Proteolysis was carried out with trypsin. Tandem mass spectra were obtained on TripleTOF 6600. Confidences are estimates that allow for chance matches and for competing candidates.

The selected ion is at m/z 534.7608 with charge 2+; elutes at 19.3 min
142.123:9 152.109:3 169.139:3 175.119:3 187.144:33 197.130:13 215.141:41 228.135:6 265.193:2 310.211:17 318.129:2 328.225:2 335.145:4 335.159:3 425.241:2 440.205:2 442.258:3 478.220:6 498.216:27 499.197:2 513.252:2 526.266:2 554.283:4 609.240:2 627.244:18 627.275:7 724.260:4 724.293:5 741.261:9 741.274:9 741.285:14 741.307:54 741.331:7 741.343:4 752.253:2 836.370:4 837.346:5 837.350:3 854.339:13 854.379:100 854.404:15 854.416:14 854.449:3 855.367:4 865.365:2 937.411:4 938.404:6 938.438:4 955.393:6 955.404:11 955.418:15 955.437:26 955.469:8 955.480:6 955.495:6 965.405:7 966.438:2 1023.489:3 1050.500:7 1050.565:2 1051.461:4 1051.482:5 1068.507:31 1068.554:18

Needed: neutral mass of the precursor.
From (m/z − 1.00728) × 2 we get 1067.507 Da.

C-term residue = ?
The residue is arginine (R).

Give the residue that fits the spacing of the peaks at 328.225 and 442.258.
A gap of 114.033 fits asparagine (N), residue mass 114.043.

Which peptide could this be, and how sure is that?
1. ITLNEYC[Carbamidomethyl]R (firm)

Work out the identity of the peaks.
y1 at 175.119, a2 at 187.144, b2-H2O at 197.130, b2 at 215.141, internal LN at 228.135, b3-H2O at 310.211, y2-NH3 at 318.129, b3 at 328.225, y2 at 335.145, b4-NH3 at 425.241, b4 at 442.258, y7²⁺ at 478.220, y3 at 498.216, b5-NH3 at 554.283, y4-H2O at 609.240, y4 at 627.244, y5-NH3 at 724.260, y5 at 741.307, y6-H2O at 836.370, y6-NH3 at 837.350, y6 at 854.379, y7-H2O at 937.411, y7-NH3 at 938.404, y7 at 955.437

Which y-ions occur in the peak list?
y1, y2, y3, y4, y5, y6 and y7.